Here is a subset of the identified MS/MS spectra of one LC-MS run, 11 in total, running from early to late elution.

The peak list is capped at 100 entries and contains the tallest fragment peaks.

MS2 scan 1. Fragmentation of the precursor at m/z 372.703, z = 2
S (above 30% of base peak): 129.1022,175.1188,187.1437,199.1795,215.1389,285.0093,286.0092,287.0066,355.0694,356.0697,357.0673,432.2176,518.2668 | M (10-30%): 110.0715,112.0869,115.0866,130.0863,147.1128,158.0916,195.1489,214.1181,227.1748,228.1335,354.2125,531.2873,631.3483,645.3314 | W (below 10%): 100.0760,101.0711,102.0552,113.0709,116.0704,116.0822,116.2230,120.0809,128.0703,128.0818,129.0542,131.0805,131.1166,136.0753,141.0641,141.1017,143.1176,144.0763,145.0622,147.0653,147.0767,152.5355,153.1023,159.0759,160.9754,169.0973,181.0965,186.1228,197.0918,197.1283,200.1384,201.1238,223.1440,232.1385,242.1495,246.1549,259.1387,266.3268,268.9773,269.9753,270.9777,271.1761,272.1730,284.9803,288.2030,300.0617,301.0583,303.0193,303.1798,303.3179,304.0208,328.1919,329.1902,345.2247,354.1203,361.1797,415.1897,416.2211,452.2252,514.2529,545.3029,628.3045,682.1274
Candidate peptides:
- VNVGEAR: 95%
Chemical formula: C30H53N11O11; Calculated monoisotopic mass: 743.3926 Da; Share of listed intensity explained: 16%; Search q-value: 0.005
Peak annotations: y1 at 175.1188, y4 at 432.2176, y1-NH3 at 158.0916, y5 at 531.2873, y6 at 645.3314, b2 at 214.1181, imm. R-NH3 at 112.0869, a2 at 186.1228, y2 at 246.1549, y6-NH3 at 628.3045, imm. E at 102.0552, b2-NH3 at 197.0918, y4-NH3 at 415.1897

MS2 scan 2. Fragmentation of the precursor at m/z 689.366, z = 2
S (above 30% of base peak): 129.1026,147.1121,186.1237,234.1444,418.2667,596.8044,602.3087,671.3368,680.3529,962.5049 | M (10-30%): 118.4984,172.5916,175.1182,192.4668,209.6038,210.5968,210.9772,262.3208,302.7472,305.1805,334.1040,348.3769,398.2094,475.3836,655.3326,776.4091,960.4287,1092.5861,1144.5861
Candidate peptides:
- GKTESVKDDLASK: 99%
Chemical formula: C57H100N16O23; Calculated monoisotopic mass: 1376.7147 Da; Share of listed intensity explained: 59%; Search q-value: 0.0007
Peak annotations: y1-H2O at 129.1026, y2 at 234.1444, b2 at 186.1237, y11(2+) at 596.8044, y1 at 147.1121, precursor-H2O(2+) at 680.3529, y4 at 418.2667, y9 at 962.5049, b6 at 602.3087, y7 at 776.4091, b11 at 1144.5861, b4-H2O at 398.2094, y3 at 305.1805

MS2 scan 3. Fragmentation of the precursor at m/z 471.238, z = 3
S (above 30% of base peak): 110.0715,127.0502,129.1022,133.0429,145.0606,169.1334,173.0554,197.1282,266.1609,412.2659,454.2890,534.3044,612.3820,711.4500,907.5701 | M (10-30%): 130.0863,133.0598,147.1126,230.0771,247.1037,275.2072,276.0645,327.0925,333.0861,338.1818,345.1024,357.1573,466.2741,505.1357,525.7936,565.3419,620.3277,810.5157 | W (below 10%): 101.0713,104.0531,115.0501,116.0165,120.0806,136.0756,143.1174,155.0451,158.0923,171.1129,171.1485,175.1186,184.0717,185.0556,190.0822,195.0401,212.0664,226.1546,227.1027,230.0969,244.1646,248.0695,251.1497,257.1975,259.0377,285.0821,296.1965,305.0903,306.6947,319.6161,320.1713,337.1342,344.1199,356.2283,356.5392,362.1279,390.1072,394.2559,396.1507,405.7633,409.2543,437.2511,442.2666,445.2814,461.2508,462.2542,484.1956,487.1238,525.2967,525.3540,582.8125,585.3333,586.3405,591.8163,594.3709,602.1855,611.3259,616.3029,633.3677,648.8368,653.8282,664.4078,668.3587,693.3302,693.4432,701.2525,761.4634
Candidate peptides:
- DGGDC[Carbamidomethyl]PVVSIHKK: 99%
Chemical formula: C59H98N18O20S; Calculated monoisotopic mass: 1410.6925 Da; Share of listed intensity explained: 78%; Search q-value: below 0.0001
Peak annotations: y8(2+) at 454.2890, y6 at 711.4500, b2 at 173.0554, y5 at 612.3820, imm. C(cam) at 133.0429, a2 at 145.0606, internal PV-CO at 169.1334, y8 at 907.5701, y9(2+) at 534.3044, y1-H2O at 129.1022, internal HK at 266.1609, y3 at 412.2659, imm. H at 110.0715, internal PV at 197.1282, b3 at 230.0771, y1 at 147.1126, y2 at 275.2072, y7 at 810.5157, b5 at 505.1357, internal DC[Carbamidomethyl] at 276.0645, y11(2+) at 620.3277, b4-H2O at 327.0925, internal GDC[Carbamidomethyl] at 333.0861, internal SIH at 338.1818, internal C[Carbamidomethyl]PV at 357.1573, y9-NH3(2+) at 525.7936, b4 at 345.1024, internal SIHK at 466.2741, y1-NH3 at 130.0863, y5(2+) at 306.6947, y6(2+) at 356.2283, internal VSIH at 437.2511, y12(2+) at 648.8368, y9-H2O(2+) at 525.2967, y7(2+) at 405.7633, internal GG at 115.0501, internal PVV at 296.1965, y4 at 525.3540, internal PVVSIH at 633.3677, b3-H2O at 212.0664, y8-H2O(2+) at 445.2814, internal DC[Carbamidomethyl]-CO at 248.0695, b5-H2O at 487.1238, y10(2+) at 591.8163, b2-H2O at 155.0451, internal IH at 251.1497, y2-H2O at 257.1975, b6 at 602.1855, y3-H2O at 394.2559, y5-H2O at 594.3709, internal GGDC[Carbamidomethyl] at 390.1072, b7 at 701.2525, y10-H2O(2+) at 582.8125, y6-H2O at 693.4432, internal SIH-H2O at 320.1713, y11-H2O(2+) at 611.3259

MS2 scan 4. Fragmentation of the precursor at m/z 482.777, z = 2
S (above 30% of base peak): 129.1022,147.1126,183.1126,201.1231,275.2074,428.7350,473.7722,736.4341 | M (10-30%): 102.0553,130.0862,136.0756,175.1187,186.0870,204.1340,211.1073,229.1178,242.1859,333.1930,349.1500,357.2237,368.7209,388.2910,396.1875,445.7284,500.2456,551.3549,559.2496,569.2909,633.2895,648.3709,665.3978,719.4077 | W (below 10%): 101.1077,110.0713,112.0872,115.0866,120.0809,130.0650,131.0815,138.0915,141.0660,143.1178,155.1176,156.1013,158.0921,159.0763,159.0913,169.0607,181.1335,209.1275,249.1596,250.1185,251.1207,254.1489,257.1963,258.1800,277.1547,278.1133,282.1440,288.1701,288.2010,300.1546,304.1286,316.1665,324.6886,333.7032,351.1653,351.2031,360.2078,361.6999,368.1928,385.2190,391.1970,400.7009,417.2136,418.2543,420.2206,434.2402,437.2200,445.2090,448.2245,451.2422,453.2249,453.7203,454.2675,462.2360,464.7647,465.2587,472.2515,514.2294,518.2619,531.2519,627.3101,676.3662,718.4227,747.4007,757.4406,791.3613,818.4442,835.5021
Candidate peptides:
- EVANYLKK: 99%
Chemical formula: C44H73N11O13; Calculated monoisotopic mass: 963.5389 Da; Share of listed intensity explained: 65%; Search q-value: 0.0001
Peak annotations: a2 at 201.1231, y6 at 736.4341, precursor-H2O(2+) at 473.7722, y1-H2O at 129.1022, y1 at 147.1126, y2 at 275.2074, y5 at 665.3978, internal ANY at 349.1500, y4 at 551.3549, y1-NH3 at 130.0862, y6(2+) at 368.7209, internal AN at 186.0870, b5-H2O at 559.2496, b2 at 229.1178, b2-H2O at 211.1073, y3 at 388.2910, b4-H2O at 396.1875, y6-NH3 at 719.4077, a1 at 102.0553, imm. Y at 136.0756, internal LK at 242.1859, y5-NH3 at 648.3709, y7(2+) at 418.2543, b3-H2O at 282.1440, internal ANYL at 462.2360, y2-H2O at 257.1963, y6-NH3(2+) at 360.2078, internal NY at 278.1133, internal NYL at 391.1970, y7 at 835.5021, internal AN-CO at 158.0921, y5-NH3(2+) at 324.6886, internal YL-CO at 249.1596, b7 at 818.4442, internal NY-CO at 250.1185, b3 at 300.1546, y2-NH3 at 258.1800, imm. K at 101.1077, internal YL at 277.1547

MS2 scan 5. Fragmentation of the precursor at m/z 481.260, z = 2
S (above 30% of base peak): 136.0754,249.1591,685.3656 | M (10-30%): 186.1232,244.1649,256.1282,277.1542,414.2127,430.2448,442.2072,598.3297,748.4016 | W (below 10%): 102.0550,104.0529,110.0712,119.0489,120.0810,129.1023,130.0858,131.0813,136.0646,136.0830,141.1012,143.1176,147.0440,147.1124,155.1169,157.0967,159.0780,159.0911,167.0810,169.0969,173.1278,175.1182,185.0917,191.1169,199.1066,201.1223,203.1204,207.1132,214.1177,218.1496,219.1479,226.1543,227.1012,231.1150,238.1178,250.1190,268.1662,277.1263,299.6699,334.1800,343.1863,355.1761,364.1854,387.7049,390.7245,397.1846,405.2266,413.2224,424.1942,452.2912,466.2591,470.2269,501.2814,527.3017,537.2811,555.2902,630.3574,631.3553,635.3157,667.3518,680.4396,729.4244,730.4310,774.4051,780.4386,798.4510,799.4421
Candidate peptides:
- YLSPAWPK: 99%
Chemical formula: C48H68N10O11; Calculated monoisotopic mass: 960.5069 Da; Share of listed intensity explained: 77%; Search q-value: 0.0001
Peak annotations: imm. Y at 136.0754, a2 at 249.1591, y6 at 685.3656, y2 at 244.1649, b2 at 277.1542, y5 at 598.3297, internal SPA at 256.1282, internal SPAW at 442.2072, y3 at 430.2448, imm. W at 159.0911, y5(2+) at 299.6699, y1-H2O at 129.1023, internal PAW at 355.1761, y7 at 798.4510, y1 at 147.1124, y2-H2O at 226.1543, internal PA at 169.0969, y4 at 501.2814, internal LS at 201.1223, b3 at 364.1854, y6-H2O(2+) at 334.1800, internal SP at 185.0917, internal LS-CO at 173.1278, y6(2+) at 343.1863, internal SPA-H2O at 238.1178, y6-H2O at 667.3518, y1-NH3 at 130.0858, internal SP-CO at 157.0967, internal PA-CO at 141.1012, y7-H2O at 780.4386, y7-H2O(2+) at 390.7245, internal SP-H2O at 167.0810

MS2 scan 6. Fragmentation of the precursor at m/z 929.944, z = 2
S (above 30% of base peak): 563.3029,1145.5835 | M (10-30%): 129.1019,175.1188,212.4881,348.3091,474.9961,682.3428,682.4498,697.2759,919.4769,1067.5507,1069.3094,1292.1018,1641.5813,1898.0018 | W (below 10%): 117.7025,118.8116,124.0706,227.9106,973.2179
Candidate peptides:
- GQDAENVPEAWVPGHPR: 90%
Chemical formula: C81H119N25O26; Calculated monoisotopic mass: 1857.8758 Da; Share of listed intensity explained: 49%; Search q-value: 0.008
Peak annotations: y10 at 1145.5835, y5 at 563.3029, b7-NH3 at 697.2759, y8 at 919.4769, y1 at 175.1188

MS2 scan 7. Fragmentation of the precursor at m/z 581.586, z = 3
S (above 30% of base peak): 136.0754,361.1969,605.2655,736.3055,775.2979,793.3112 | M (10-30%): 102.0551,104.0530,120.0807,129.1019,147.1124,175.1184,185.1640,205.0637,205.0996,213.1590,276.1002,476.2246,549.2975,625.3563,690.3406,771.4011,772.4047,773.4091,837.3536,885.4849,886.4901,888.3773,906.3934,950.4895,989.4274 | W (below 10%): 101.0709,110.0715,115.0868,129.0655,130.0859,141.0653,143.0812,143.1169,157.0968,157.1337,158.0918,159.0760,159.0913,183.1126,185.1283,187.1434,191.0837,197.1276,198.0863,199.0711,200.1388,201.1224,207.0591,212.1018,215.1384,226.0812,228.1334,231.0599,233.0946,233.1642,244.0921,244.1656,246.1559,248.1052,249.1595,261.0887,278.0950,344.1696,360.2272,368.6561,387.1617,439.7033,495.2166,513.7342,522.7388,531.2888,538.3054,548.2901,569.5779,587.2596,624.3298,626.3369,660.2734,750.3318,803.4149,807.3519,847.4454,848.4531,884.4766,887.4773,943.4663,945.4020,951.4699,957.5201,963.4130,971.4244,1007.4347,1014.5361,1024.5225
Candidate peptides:
- ENYRDDLTMEDWR: 99%
Chemical formula: C73H107N21O27S; Calculated monoisotopic mass: 1741.7366 Da; Share of listed intensity explained: 54%; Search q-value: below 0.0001
Peak annotations: y2 at 361.1969, y4 at 605.2655, y5 at 736.3055, b6-H2O at 775.2979, b6 at 793.3112, imm. Y at 136.0754, y1 at 175.1184, imm. M at 104.0530, y6 at 837.3536, y3 at 476.2246, b7 at 906.3934, a1 at 102.0551, b8-H2O at 989.4274, b7-H2O at 888.3773, internal TM-CO at 205.0996, b8 at 1007.4347, imm. W at 159.0913, b5-H2O at 660.2734, b8-H2O(2+) at 495.2166, y4-H2O at 587.2596, internal TM at 233.0946, b2-H2O at 226.0812, y11(2+) at 750.3318, y2-NH3 at 344.1696, internal RDD at 387.1617, y12(2+) at 807.3519, internal LT-H2O at 197.1276, y5(2+) at 368.6561, b2 at 244.0921, internal ME at 261.0887, internal LT at 215.1384, internal DD at 231.0599, internal LT-CO at 187.1434, y1-NH3 at 158.0918

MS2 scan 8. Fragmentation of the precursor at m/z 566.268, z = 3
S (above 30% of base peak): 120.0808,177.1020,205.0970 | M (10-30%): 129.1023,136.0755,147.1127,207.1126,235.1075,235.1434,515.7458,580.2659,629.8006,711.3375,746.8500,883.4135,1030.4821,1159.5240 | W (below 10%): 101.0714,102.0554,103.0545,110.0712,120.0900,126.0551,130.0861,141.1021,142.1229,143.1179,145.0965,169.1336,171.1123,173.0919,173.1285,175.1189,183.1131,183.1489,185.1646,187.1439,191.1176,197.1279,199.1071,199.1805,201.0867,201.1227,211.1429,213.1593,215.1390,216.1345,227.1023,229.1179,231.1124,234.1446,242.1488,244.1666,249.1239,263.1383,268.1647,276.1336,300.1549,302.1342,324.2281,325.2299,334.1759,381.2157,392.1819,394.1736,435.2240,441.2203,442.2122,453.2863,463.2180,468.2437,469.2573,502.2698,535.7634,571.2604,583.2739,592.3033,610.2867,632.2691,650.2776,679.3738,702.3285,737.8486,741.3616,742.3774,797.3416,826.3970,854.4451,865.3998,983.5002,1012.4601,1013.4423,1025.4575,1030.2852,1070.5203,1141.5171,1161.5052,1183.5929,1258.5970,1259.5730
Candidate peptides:
- GFAYVEFGDKDSFSK: 99%
Chemical formula: C79H109N17O25; Calculated monoisotopic mass: 1695.7781 Da; Share of listed intensity explained: 81%; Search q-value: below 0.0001
Peak annotations: a2 at 177.1020, imm. F at 120.0808, b2 at 205.0970, internal AY at 235.1075, imm. Y at 136.0755, internal AY-CO at 207.1126, y11(2+) at 629.8006, internal YV-CO at 235.1434, y9 at 1030.4821, y12(2+) at 711.3375, y13(2+) at 746.8500, y10 at 1159.5240, y8 at 883.4135, y10(2+) at 580.2659, y9(2+) at 515.7458, y1-H2O at 129.1023, y1 at 147.1127, b3 at 276.1336, y10-H2O(2+) at 571.2604, internal VE at 229.1179, internal VE-CO at 201.1227, internal YV at 263.1383, internal AYV at 334.1759, y4 at 468.2437, y2 at 234.1446, y1-NH3 at 130.0861, y11 at 1258.5970, y10-H2O at 1141.5171, y5 at 583.2739, imm. E at 102.0554, internal YVE at 392.1819, internal AYVE at 463.2180, y8(2+) at 442.2122, y7 at 826.3970, y2-H2O at 216.1345, b12-NH3(2+) at 650.2776, y13-H2O(2+) at 737.8486, y12-H2O(2+) at 702.3285, y8-H2O at 865.3998, y3 at 381.2157

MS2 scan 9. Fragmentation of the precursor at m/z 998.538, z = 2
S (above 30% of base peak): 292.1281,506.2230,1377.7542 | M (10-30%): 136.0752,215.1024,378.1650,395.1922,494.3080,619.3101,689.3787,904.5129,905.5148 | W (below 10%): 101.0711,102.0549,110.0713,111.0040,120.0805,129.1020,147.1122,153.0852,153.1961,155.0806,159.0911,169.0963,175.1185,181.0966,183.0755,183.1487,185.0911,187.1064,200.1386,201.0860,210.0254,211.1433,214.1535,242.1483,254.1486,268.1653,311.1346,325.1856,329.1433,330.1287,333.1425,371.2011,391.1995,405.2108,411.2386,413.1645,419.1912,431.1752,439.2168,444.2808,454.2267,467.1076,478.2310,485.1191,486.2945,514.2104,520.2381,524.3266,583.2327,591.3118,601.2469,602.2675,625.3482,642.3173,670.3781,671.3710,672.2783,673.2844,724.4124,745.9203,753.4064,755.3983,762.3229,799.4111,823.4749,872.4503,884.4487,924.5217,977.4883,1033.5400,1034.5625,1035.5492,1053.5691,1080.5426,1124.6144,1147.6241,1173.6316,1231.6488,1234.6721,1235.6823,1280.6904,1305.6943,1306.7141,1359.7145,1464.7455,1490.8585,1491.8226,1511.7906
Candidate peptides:
- DVYQIPGVAETVVMPHIK: 90%
Chemical formula: C91H146N22O26S; Calculated monoisotopic mass: 1995.0499 Da; Share of listed intensity explained: 57%; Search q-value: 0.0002
Peak annotations: y13 at 1377.7542, internal YQ at 292.1281, b4 at 506.2230, imm. Y at 136.0752, b3 at 378.1650, y4 at 494.3080, y13(2+) at 689.3787, b5 at 619.3101, b2 at 215.1024, y10 at 1124.6144, imm. Q at 101.0711, y1-H2O at 129.1020, a2 at 187.1064, y5 at 625.3482, internal AE at 201.0860, y1 at 147.1122, y6 at 724.4124, a5 at 591.3118, internal PGVAE at 454.2267, internal YQI at 405.2108, internal PGVA at 325.1856, internal IP at 211.1433, y8 at 924.5217, imm. H at 110.0713, y14(2+) at 745.9203, internal PGV at 254.1486, internal AE-H2O at 183.0755, y12 at 1280.6904, internal VYQ at 391.1995, imm. E at 102.0549, internal QI-CO at 214.1535, internal PG at 155.0806, internal IP-CO at 183.1487, internal IPG at 268.1653, y9 at 1053.5691, b8 at 872.4503, internal QI at 242.1483, a4 at 478.2310, y7 at 823.4749

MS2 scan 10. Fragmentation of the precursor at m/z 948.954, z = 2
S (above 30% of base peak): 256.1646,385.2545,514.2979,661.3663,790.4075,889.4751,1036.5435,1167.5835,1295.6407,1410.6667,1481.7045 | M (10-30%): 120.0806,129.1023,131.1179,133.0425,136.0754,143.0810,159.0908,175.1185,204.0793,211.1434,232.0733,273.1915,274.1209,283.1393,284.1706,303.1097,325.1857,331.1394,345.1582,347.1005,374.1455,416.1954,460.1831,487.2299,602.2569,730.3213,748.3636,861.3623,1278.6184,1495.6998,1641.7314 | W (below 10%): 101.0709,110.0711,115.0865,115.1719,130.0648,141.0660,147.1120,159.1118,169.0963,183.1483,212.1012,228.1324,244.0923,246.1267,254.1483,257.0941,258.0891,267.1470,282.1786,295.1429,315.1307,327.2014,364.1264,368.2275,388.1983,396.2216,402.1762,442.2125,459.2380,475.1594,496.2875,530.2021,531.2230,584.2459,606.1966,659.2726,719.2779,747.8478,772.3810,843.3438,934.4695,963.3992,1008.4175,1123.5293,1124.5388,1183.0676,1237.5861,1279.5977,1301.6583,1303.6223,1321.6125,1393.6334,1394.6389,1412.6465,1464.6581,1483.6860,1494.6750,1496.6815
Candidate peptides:
- AALC[Carbamidomethyl]ADQMFVEFEPIR: 99%
Chemical formula: C84H129N21O25S2; Calculated monoisotopic mass: 1895.8910 Da; Share of listed intensity explained: 72%; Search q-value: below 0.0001
Peak annotations: y8 at 1036.5435, y3 at 385.2545, y6 at 790.4075, y9 at 1167.5835, y12 at 1481.7045, y11 at 1410.6667, y7 at 889.4751, y10 at 1295.6407, y5 at 661.3663, y4 at 514.2979, b3 at 256.1646, y1 at 175.1185, internal C[Carbamidomethyl]AD at 347.1005, imm. C(cam) at 133.0425, y13 at 1641.7314, imm. F at 120.0806, internal LC[Carbamidomethyl] at 274.1209, b4 at 416.1954, internal C[Carbamidomethyl]A at 232.0733, y10-NH3 at 1278.6184, b2 at 143.0810, b7 at 730.3213, b8 at 861.3623, internal PI at 211.1434, internal LC[Carbamidomethyl]AD at 460.1831, internal ALC[Carbamidomethyl] at 345.1582, b6 at 602.2569, internal C[Carbamidomethyl]A-CO at 204.0793, b5 at 487.2299, y3-NH3 at 368.2275, a2 at 115.0865, a4 at 388.1983, internal C[Carbamidomethyl]ADQ at 475.1594, internal LC[Carbamidomethyl]-CO at 246.1267, imm. Q at 101.0709, b9 at 1008.4175, y11-NH3 iso1 at 1394.6389, a5 at 459.2380, internal DQ at 244.0923, b8-H2O at 843.3438, internal ADQ at 315.1307, b6-H2O at 584.2459, y4-H2O at 496.2875, y11-NH3 at 1393.6334, internal PI-CO at 183.1483

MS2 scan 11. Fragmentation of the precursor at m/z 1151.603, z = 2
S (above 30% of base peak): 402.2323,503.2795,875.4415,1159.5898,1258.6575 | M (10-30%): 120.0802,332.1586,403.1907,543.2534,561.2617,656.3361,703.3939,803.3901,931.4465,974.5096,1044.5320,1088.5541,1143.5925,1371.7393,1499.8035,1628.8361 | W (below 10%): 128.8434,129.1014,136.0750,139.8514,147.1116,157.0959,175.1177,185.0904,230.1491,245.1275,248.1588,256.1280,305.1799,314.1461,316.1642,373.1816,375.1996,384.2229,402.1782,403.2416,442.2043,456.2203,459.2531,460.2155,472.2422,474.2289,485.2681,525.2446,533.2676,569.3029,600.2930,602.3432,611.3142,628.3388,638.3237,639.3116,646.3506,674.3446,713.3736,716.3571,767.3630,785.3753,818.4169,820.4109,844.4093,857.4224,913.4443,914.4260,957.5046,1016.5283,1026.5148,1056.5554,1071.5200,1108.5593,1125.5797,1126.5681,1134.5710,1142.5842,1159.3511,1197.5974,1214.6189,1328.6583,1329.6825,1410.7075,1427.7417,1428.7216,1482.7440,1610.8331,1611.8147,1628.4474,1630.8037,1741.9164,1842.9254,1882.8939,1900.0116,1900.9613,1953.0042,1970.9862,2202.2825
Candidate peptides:
- SPFAGTIEQIVANVGDTVTPGTK: 99%
Chemical formula: C101H164N26O35; Calculated monoisotopic mass: 2301.1852 Da; Share of listed intensity explained: 88%; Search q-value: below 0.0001
Peak annotations: y4 at 402.2323, y13 at 1258.6575, y12 at 1159.5898, y5 at 503.2795, y9 at 875.4415, y16 at 1628.8361, y11 at 1088.5541, b7-H2O at 656.3361, y14 at 1371.7393, b11 at 1143.5925, b10 at 1044.5320, b6-H2O at 543.2534, b9 at 931.4465, y15 at 1499.8035, b3 at 332.1586, y7 at 703.3939, b6 at 561.2617, imm. F at 120.0802, b4 at 403.1907, y10 at 974.5096, b8 at 803.3901, y17 at 1741.9164, b7 at 674.3446, b19 at 1900.9613, y19 at 1900.0116, b8-H2O at 785.3753, b10-H2O at 1026.5148, b5 at 460.2155, b14 at 1427.7417, precursor-H2O(2+) at 1142.5842, b2 at 185.0904, a2 at 157.0959, b9-H2O at 913.4443, internal PFA at 316.1642, b12 at 1214.6189, y4-H2O at 384.2229, b3-H2O at 314.1461, internal TPG at 256.1280, a7 at 646.3506, y6 at 602.3432, b11-H2O at 1125.5797, y9-H2O at 857.4224, a4 at 375.1996, internal PFAGT at 474.2289, y8 at 818.4169, y5-H2O at 485.2681, b13 at 1328.6583, b11-NH3 at 1126.5681, y3 at 305.1799, b12-NH3 at 1197.5974, b5-H2O at 442.2043, internal PF at 245.1275, y1-H2O at 129.1014, y2 at 248.1588, y11-NH3 at 1071.5200, a10 at 1016.5283, b14-NH3 at 1410.7075, a6 at 533.2676, y1 at 147.1116, b9-NH3 at 914.4260, y2-H2O at 230.1491, internal PFAG at 373.1816, y16-H2O at 1610.8331, y16-NH3 at 1611.8147, y20-H2O at 1953.0042

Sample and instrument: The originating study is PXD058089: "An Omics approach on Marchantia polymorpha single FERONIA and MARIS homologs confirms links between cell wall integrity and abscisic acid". Species: Marchantia polymorpha. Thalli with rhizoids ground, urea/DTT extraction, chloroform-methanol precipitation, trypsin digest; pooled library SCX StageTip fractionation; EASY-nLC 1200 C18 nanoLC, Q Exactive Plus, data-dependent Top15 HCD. Experimental condition: run type: fraction series; material: thallus with rhizoids; pooled conditions: Tak-1, Tak-2, Mpfer-1, Mpmri-1; extract: strong cation exchange fractionation; fraction: SCX fraction 8. Proteolytic enzyme: trypsin. Instrument and fragmentation method: Q Exactive Plus, HCD.